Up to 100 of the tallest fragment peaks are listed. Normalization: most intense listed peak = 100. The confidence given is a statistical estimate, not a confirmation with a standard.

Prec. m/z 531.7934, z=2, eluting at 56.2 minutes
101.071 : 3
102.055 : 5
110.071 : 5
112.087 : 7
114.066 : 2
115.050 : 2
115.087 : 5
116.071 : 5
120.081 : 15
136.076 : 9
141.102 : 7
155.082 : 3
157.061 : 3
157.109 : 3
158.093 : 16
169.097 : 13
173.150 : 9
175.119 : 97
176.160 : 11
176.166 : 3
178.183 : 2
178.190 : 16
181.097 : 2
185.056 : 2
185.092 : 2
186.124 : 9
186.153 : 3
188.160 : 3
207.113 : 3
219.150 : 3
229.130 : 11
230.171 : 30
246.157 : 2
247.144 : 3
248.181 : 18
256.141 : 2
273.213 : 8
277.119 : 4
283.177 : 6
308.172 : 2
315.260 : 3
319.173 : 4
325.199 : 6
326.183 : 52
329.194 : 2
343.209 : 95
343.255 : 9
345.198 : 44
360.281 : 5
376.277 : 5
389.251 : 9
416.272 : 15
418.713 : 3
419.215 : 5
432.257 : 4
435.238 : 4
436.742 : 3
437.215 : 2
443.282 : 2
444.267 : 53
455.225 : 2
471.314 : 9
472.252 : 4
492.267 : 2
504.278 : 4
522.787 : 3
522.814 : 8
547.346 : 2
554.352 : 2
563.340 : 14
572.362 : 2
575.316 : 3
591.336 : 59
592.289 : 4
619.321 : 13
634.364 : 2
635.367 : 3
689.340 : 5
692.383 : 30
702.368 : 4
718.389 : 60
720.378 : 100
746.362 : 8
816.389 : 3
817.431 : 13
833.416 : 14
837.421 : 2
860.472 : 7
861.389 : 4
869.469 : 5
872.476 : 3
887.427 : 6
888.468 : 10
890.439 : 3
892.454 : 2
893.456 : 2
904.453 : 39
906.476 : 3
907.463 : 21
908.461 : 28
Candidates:
- (tmt)-DVFEPAR: firm, 99%
Mods: a TMT 6/10/11-plex tag on the N-terminus
Chemical formula: C45[13C]4H76N11[15N]O14
Theoretical neutral mass: 1061.5708 Da
Share of listed intensity explained: 67%
Fragment matches: 102.055 E immonium, 112.087 R-NH3 immonium, 120.081 F immonium, 141.102 int. PA-CO, 157.109 y1-H2O, 158.093 y1-NH3, 169.097 int. PA, 175.119 y1, 219.150 int. VF-CO, 229.130 y2-NH3, 230.171 whole tag, 246.157 y2, 247.144 int. VF, 277.119 int. FE, 325.199 y3-H2O, 326.183 y3-NH3, 343.209 y3, 345.198 b1, 416.272 a2, 444.267 b2, 455.225 y4-NH3, 472.252 y4, 522.787 precursor-H2O++, 563.340 a3, 591.336 b3, 619.321 y5, 692.383 a4, 702.368 b4-H2O, 718.389 y6, 720.378 b4, 817.431 b5, 860.472 a6, 888.468 b6

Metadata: Species of origin: Homo sapiens. Enzyme used for proteolysis: trypsin. MS2 spectra: HCD, acquired on Q Exactive.